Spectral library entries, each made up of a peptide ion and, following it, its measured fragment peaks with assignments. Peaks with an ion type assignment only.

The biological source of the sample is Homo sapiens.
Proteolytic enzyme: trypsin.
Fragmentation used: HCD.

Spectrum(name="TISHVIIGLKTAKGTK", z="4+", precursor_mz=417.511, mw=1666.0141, mzs=[110.0720, 129.1028, 130.0868, 147.1133, 185.1653, 187.1447, 197.1037, 207.0880, 209.1403, 213.1602, 215.1395, 225.0988, 237.1352, 284.1977, 287.1723, 303.1863, 305.1825, 306.1565, 324.1675, 367.2330, 415.2698, 421.2195, 433.2792, 437.2516, 439.2307, 443.2802, 452.2864, 455.9593, 484.9703, 499.8238, 504.3165, 508.8278, 538.2989, 556.3655, 565.3712, 587.3528, 605.3635, 605.8990, 614.9047, 633.3762, 651.3848, 715.4501, 733.4585, 903.5649, 1016.6503], intensities=[12, 71, 9, 9, 13, 100, 8, 7, 6, 9, 6, 62, 7, 5, 4, 4, 16, 6, 34, 6, 6, 8, 7, 14, 7, 4, 18, 8, 14, 8, 13, 20, 11, 5, 11, 15, 38, 7, 17, 4, 4, 6, 14, 13, 7], ion=["imm H", "y_1-H2O", "y_1-NH3", "y_1", "internal VI-CO", "a_2", "internal SH-CO", "internal SH-H2O", "internal HV-CO", "internal VI", "b_2", "internal SH", "internal HV", "internal IIG", "y_3-H2O", "y_6^2", "y_3", "internal SHV-H2O", "internal SHV", "y_7^2", "y_4-H2O", "b_4-H2O", "y_4", "internal ISHV", "b_4", "y_9-H2O^2", "y_9^2", "y_13^3", "y_14^3", "y_10-H2O^2", "y_5", "y_10^2", "b_5", "y_11-H2O^2", "y_11^2", "y_6-H2O", "y_6", "y_12-H2O^2", "y_12^2", "b_6-H2O", "b_6", "y_7-H2O", "y_7", "y_9", "y_10"])
Confidence in the match: secure

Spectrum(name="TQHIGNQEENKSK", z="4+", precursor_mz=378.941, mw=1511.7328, mzs=[110.0711, 129.1022, 130.0862, 147.1128, 213.0866, 216.1340, 234.1446, 294.1602, 317.1599, 326.1642, 349.1611, 358.6823, 362.2392, 367.1723, 422.7105, 423.2028, 459.2537, 476.2817, 508.7345, 517.2490, 587.3146, 605.3245, 734.3681], intensities=[37, 100, 33, 55, 12, 12, 51, 13, 16, 12, 19, 12, 17, 40, 11, 24, 10, 28, 9, 12, 20, 30, 23], ion=["imm H", "y_1-H2O", "y_1-NH3", "y_1", "b_2-NH3", "y_2-H2O", "y_2", "y_5-H2O^2", "b_6-H2O^2", "b_6^2", "b_3-H2O", "y_6-H2O^2", "y_3", "b_3", "y_7-H2O^2", "y_7-NH3^2", "y_4-NH3", "y_4", "y_9-NH3^2", "y_9^2", "y_5-H2O", "y_5", "y_6"])
Confidence in the match: secure

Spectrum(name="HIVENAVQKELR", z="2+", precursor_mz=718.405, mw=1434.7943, mzs=[110.0713, 158.0923, 175.1188, 185.1647, 213.1597, 223.1552, 251.1500, 257.1605, 288.2028, 315.1297, 332.2079, 343.1613, 350.2185, 386.2031, 414.1980, 417.2451, 479.2599, 528.3138, 543.7986, 545.3405, 593.3032, 593.3339, 656.3724, 664.3417, 673.3998, 709.8975, 763.4113, 772.4691, 843.5063, 940.5224, 957.5477, 1068.5809, 1069.5671, 1086.5911, 1168.6338, 1185.6578, 1281.7175, 1298.7430], intensities=[55, 1, 8, 3, 2, 100, 46, 2, 12, 1, 19, 1, 7, 1, 3, 3, 3, 2, 1, 3, 1, 1, 2, 2, 5, 1, 1, 6, 6, 2, 12, 1, 2, 16, 5, 47, 1, 9], ion=["imm H", "y_1-NH3", "y_1", "internal IV-CO", "internal IV", "a_2", "b_2", "internal QK", "y_2", "internal ENA", "b_3-H2O", "internal VEN", "b_3", "internal QKE", "internal VENA", "y_3", "b_4", "y_4-NH3", "y_9^2", "y_4", "b_5", "y_10^2", "y_5-NH3", "b_6", "y_5", "parent-NH3^2", "b_7", "y_6", "y_7", "y_8-NH3", "y_8", "y_9-H2O", "y_9-NH3", "y_9", "y_10-NH3", "y_10", "y_11-NH3", "y_11"])
Confidence in the match: secure